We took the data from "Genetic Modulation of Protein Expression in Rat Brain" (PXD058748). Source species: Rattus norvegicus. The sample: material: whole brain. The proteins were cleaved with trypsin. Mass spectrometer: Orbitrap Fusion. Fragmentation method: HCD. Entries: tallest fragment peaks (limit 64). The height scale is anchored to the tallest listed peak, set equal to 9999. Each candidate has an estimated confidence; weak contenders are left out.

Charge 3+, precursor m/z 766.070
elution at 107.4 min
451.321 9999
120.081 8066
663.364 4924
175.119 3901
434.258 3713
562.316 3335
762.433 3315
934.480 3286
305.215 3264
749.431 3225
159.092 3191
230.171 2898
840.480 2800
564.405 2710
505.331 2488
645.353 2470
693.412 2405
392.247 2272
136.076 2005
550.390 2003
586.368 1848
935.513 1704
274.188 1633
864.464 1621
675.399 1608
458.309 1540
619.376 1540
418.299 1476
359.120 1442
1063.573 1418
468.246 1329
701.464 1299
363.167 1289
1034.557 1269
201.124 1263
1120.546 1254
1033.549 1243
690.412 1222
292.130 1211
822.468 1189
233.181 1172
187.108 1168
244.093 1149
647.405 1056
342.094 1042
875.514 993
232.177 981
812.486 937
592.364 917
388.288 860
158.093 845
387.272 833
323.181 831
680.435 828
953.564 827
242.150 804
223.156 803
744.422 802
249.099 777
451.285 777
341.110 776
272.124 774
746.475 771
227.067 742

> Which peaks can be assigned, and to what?
175.119	y1 +R
274.188	y2 +V
387.272	y3 +L
458.309	y4 +A
586.368	y5 +Q
749.431	y6 +Y
935.513	y7 +W
1063.573	y8 +Q
434.258	b1 +(+304.21)-E
562.316	b2 +Q
663.364	b3 +T
762.433	b4 +V
1120.546	b7 +QDD
158.093	y1-NH3
645.353	b3-H2O
744.422	b4-H2O
359.120	int(QDD)
363.167	int(YQA)
136.076	immonium Y
159.092	immonium W
305.215	intact tag

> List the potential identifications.
(+304.21)-EQTVQDDLQWYQALVR
Confidence in the match: 99%
Could also be: none close